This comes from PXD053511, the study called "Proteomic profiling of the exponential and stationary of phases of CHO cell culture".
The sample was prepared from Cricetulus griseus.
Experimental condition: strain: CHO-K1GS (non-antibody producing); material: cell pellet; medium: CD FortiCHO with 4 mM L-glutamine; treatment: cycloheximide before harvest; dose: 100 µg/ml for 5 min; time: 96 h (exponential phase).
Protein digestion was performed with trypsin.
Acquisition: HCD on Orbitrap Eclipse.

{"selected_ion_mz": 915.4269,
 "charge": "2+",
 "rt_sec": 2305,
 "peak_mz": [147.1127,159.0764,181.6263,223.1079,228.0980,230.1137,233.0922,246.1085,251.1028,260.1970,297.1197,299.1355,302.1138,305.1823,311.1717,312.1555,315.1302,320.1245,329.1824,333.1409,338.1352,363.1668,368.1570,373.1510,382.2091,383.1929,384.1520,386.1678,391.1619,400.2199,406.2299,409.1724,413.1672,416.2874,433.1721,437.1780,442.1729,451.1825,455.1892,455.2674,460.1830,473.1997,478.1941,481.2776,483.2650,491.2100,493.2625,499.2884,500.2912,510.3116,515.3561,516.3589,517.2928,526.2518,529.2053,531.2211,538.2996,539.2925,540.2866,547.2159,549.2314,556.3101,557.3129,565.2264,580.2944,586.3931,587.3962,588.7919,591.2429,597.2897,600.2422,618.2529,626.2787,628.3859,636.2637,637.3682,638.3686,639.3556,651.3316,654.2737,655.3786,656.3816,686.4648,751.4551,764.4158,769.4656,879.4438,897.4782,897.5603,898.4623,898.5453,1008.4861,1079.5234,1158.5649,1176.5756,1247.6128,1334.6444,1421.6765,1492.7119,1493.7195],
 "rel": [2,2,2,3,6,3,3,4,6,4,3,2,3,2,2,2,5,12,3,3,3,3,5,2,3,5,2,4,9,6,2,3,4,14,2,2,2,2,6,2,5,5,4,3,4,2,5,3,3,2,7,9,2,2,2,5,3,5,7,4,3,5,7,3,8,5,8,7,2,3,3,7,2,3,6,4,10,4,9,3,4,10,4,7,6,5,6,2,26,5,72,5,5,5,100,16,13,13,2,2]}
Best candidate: YSSASSAPAEDIASSTSAK
Confidence: confident
Alternative assignments: -
Modified residues: none
Molecular formula: C75H120N20O33
Theoretical neutral mass: 1828.8327 Da
Precursor error: +3.6 ppm
Backbone bonds with an ion: 16 of 18
Protein match: RIKEN cDNA A430005L14 gene (CUNH1orf174, A0A8C2LMB0)
Location: 21-39
Protein's organism: Cricetulus griseus
Precursor neutral mass: 1828.839 Da
Fragment assignments: 147.1127 = y1 | 159.0764 = internal-SA | 223.1079 = a2 | 228.0980 = internal-SSA-H2O | 233.0922 = b2-H2O | 246.1085 = internal-SSA | 251.1028 = b2 | 305.1823 = y3 | 320.1245 = b3-H2O | 333.1409 = internal-SSAS | 338.1352 = b3 | 391.1619 = b4-H2O | 406.2299 = y4 | 409.1724 = b4 | 413.1672 = internal-PAED | 478.1941 = b5-H2O | 493.2625 = y5 | 526.2518 = internal-PAEDI | 565.2264 = b6-H2O | 580.2944 = y6 | 588.7919 = y12^2 | 597.2897 = internal-PAEDIA | 626.2787 = a7 | 636.2637 = b7-H2O | 651.3316 = y7 | 654.2737 = b7 | 764.4158 = y8 | 879.4438 = y9 | 1008.4861 = y10 | 1079.5234 = y11 | 1158.5649 = y12-H2O | 1176.5756 = y12 | 1247.6128 = y13 | 1334.6444 = y14 | 1421.6765 = y15 | 1492.7119 = y16 | 1493.7195 = y16 isotope